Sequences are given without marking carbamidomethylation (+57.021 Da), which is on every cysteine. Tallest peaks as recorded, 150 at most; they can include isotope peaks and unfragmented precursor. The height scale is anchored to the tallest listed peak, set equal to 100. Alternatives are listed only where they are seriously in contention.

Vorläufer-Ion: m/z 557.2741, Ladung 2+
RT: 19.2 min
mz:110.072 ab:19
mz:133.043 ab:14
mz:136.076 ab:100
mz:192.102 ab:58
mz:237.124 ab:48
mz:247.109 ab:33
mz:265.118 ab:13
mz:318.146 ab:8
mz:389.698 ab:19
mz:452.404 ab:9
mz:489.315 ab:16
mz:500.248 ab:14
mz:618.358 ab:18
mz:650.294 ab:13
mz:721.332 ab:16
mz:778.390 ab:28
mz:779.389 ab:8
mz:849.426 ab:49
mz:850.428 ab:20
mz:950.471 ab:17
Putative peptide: YTACESVRK (very strong, 99%)
Modified residues: only the fixed ones | Elemental formula: C46H76N14O16S | Bonds covered: 5 of 8 | Stretches of unproven order: S6-K9
Ion assignments:
Imm-C(cam): 133.043
Imm-Y: 136.076
a2: 237.124
b2-H2O: 247.109
b2: 265.118
b3-H2O: 318.146
y6++: 389.698
y4: 489.315
y5: 618.358
y6: 778.390
y6 M+1: 779.389
y7: 849.426
y7 M+1: 850.428
y8: 950.471

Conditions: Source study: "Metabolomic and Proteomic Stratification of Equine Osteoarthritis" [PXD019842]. Sample: Equus caballus. Enzyme: trypsin. Instrument of acquisition: Q Exactive.